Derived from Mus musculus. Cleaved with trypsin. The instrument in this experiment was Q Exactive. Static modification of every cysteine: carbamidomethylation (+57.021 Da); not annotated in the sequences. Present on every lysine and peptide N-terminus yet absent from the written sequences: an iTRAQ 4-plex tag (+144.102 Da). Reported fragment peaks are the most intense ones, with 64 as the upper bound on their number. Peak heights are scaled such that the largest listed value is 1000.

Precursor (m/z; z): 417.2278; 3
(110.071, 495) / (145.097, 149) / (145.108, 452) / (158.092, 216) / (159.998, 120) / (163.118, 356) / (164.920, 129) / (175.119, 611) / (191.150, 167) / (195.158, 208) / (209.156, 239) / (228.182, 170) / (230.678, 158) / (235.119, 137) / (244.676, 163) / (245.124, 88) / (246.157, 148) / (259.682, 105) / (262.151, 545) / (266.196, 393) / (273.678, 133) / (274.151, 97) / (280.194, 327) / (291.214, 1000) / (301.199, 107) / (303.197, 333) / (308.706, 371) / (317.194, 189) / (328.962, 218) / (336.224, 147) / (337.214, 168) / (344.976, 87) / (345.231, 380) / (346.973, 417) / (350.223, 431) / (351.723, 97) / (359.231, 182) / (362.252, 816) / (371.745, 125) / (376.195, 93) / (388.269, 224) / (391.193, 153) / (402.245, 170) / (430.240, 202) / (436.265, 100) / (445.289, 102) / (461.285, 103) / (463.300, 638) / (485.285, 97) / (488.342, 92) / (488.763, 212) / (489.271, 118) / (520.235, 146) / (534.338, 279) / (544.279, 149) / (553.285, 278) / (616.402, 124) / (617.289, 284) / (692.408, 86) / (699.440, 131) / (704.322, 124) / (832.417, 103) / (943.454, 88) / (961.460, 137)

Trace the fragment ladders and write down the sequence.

The precursor has m/z 417.2278 and charge 3+, which gives a neutral mass of 1248.662 Da.

y series, C-terminal end first, starting from the mass of water plus a proton (19.018):
y1 175.119: +156.101 = R
y2 262.151: +87.032 = S
y3 391.193: +129.042 = E
y4 520.235: +129.042 = E
y5 617.289: +97.054 = P
y6 704.322: +87.033 = S
From the end of the y ladder to the whole peptide (MH+): 545.35 = a gap that may be E + K(+144.10), after taking off the terminal +144.10 (this step gives no order)

That gives [545.35]SPEESR; these steps do not settle the rest.

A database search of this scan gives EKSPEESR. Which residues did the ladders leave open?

545.35: [+144.1021]-EK[+144.1021], 545.342 by calculation
Calculated mass 1248.655 Da; observed 1248.662 Da.

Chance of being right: 0.90
Identified fragments:
m/z 145.108: tag ion
m/z 158.092: y1-17
m/z 175.119: y1
m/z 245.124: y2-17
m/z 246.157: a1
m/z 262.151: y2
m/z 273.678: b2^2
m/z 274.151: b1
m/z 317.194: b3^2
m/z 391.193: y3
m/z 430.240: b5^2
m/z 488.763: y7^2
m/z 520.235: y4
m/z 617.289: y5
m/z 704.322: y6